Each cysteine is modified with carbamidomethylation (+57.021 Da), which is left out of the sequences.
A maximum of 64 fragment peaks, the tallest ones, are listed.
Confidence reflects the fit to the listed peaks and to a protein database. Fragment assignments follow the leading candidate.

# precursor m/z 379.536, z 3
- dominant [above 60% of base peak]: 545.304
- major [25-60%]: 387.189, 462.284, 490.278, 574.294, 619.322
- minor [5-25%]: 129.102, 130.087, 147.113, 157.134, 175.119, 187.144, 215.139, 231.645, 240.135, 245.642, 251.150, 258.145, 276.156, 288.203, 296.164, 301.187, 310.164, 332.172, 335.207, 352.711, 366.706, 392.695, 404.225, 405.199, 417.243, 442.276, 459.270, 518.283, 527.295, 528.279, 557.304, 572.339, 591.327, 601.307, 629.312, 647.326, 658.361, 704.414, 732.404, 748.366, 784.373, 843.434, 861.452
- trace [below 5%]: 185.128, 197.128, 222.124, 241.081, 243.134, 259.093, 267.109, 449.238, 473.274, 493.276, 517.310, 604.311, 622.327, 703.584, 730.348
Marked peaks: nothing assigned
Top hit: unidentified
Neutral mass: 1135.586 Da

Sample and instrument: The biological material was derived from Homo sapiens. Recorded for this sample: material: synovial tissue biopsy; clinical group: rheumatoid arthritis, myeloid pathotype; treatment: none (treatment-naive); extract: total proteome. Digestion enzyme: trypsin. Recorded on Q Exactive.